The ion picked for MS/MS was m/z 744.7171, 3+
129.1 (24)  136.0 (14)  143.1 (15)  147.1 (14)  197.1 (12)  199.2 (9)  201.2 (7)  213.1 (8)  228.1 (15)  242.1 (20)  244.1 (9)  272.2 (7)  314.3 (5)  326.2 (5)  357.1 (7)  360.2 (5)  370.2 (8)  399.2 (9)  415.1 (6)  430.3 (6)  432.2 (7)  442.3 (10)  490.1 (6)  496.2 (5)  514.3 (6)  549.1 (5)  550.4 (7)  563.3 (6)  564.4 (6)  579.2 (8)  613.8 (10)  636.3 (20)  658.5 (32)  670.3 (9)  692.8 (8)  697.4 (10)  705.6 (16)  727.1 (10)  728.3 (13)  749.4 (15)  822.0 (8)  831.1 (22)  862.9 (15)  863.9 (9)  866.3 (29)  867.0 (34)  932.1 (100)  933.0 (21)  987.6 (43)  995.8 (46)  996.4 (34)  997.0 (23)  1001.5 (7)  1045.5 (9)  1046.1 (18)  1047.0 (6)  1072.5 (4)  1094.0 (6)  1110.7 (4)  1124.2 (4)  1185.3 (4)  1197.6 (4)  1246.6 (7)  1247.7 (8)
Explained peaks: 432.2 y4+ | 579.2 y5+ | 636.3 y6+ | 749.4 y7+ | 1110.7 y10+ | 831.1 y14++ | 866.3 y15++ | 932.1 y16++ | 996.4 y17++ | 1045.5 y18++ | 697.4 y18+++ | 143.1 b2+ | 242.1 b3+ | 370.2 b4+ | 692.8 b12++ | 822.0 y14-H2O++ | 658.5 y17-H2O+++
Putative peptide: AAVQMAEQHRDFVIGFISGR
Conf.: 99%
Alternatives: n/a
Calculated mass: 2231.1270 Da; Error: +1.1 ppm; Bond coverage: 11 of 19; Protein's organism: Xenopus laevis; Precursor neutral mass: 2231.129 Da; Order taken from the database: E7-R10, D11-F12, I17-R20

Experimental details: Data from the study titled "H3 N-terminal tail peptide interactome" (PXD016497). The biological source of the sample is Xenopus laevis. Streptavidin beads carrying biotinylated H3.3 tail peptides incubated with interphase or mitotic egg extracts, washed, on-bead trypsin/LysC digestion, C18 StageTip desalting; RSLCnano nanoLC coupled to an Orbitrap Fusion Tribrid; Sequest HF search (Proteome Discoverer). Recorded for this sample: material: egg extract; extract: biotinylated H3.3 N-terminal tail peptide pull-down, streptavidin beads. Digestion of the proteins employed trypsin. Method used for fragmentation: HCD. Fragments were measured at unit resolution, so match them within 0.5 m/z.